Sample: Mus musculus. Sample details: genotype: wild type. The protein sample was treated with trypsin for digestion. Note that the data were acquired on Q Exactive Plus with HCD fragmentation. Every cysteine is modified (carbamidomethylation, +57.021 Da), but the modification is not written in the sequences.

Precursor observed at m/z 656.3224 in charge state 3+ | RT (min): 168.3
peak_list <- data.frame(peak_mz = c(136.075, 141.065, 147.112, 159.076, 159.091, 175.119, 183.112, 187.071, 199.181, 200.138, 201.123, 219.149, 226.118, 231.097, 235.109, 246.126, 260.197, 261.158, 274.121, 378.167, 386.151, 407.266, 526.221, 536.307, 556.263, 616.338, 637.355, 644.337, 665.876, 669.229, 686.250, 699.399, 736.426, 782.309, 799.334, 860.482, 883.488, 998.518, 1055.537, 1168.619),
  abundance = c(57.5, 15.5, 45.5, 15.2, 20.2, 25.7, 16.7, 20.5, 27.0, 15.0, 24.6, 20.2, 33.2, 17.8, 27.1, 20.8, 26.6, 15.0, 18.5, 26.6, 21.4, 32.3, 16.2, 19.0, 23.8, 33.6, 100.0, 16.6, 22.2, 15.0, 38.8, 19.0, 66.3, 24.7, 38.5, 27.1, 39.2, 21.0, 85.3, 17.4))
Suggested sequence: ADNPQCLLGDFVTEFLK (very high)
Modifications: only the fixed ones | Formula: C88H135N21O28S | Calculated monoisotopic mass: 1965.9506 Da | Mass error: -2.7 ppm | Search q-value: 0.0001 | Protein's organism: Mus musculus
Labelled peaks: 637.36 = y5, 1055.54 = y9, 736.43 = y6, 147.11 = y1, 883.49 = y7, 686.25 = b6, 799.33 = b7, 226.12 = internal-PQ, 407.27 = y3, 260.20 = y2, 378.17 = internal-TEF, 782.31 = b7-NH3, 201.12 = internal-VT, 386.15 = internal-PQC, 998.52 = y8, 246.13 = internal-CL-CO, 187.07 = b2, 536.31 = y4, 274.12 = internal-CL, 231.10 = internal-TE, 1168.62 = y10, 183.11 = internal-VT-H2O, 526.22 = b5, 159.08 = a2, 261.16 = internal-FL, 669.23 = b6-NH3